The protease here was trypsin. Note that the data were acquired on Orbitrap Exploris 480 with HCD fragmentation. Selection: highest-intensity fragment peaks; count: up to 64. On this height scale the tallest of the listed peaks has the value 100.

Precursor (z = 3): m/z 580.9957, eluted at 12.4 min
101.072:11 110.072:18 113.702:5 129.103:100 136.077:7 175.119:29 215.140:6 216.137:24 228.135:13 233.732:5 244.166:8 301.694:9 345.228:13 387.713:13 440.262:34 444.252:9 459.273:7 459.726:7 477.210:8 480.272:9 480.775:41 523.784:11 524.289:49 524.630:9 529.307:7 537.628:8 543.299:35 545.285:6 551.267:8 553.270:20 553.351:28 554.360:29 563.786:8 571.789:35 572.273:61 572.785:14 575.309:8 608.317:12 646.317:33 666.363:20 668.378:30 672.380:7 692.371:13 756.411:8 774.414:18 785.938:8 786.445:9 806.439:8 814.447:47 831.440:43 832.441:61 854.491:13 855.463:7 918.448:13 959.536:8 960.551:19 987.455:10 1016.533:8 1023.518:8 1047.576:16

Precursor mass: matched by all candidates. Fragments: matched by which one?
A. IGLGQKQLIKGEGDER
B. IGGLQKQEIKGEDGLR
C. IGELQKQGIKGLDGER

Select B (IGGLQKQEIKGEDGLR). b and y ions matched to peaks: 4 for A, 10 for B and 7 for C.

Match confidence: 0.99
Annotation: 572.273 y_5-NH3, 524.289 y_14^3, 814.447 y_15^2, 543.299 y_15^3, 646.317 y_6, 175.119 y_1, 774.414 y_7, 345.228 y_3, 228.135 b_3, 387.713 y_7^2, 692.371 y_12-NH3^2, 101.072 imm(Q), 786.445 y_14^2 M+1, 444.252 y_8^2, 785.938 y_14^2, 575.309 p-NH3^3, 756.411 y_7-H2O, 1016.533 y_9